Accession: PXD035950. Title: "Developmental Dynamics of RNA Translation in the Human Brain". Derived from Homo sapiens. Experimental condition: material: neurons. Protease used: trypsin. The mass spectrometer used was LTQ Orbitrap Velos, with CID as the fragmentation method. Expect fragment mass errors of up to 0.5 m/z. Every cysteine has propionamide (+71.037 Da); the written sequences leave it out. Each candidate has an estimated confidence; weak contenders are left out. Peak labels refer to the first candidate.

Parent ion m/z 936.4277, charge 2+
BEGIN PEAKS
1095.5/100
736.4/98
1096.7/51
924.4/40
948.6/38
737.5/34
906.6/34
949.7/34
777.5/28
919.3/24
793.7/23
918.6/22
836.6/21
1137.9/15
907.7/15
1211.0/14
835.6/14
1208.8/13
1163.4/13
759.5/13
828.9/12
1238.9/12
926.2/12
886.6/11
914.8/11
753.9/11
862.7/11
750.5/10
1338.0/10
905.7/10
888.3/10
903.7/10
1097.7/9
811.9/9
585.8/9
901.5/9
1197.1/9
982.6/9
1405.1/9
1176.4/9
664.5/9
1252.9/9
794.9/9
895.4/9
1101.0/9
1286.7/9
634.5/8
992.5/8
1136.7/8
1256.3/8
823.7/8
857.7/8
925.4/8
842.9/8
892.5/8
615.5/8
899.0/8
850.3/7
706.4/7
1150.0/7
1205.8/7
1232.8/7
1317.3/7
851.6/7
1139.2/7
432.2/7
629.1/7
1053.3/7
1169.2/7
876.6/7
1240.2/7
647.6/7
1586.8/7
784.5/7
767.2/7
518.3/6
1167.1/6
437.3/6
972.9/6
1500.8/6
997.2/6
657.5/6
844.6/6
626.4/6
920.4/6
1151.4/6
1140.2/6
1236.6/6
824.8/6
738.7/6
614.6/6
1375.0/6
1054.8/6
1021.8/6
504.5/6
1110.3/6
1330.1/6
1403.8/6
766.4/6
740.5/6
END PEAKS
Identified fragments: 437.3 y(3), 518.3 b(5)-H2O, 664.5 b(6), 736.4 y(6), 737.5 y(6) isotope, 750.5 y(12)(2+), 759.5 b(7)-H2O, 777.5 b(7), 851.6 y(7), 906.6 b(8)-H2O, 907.7 b(8)-H2O isotope, 924.4 b(8), 925.4 b(8) isotope, 948.6 y(8), 1021.8 b(9), 1095.5 y(9), 1136.7 b(10), 1208.8 y(10), 1586.8 y(13)
What it could be:
* DGLSYQIFPDPSDFDR (confidence 99%)
Mods: none | Precursor error: +1.9 ppm | Protein match: Protein LBH (LBH, Q53QV2) | Residues: 38-53 | Organism: Homo sapiens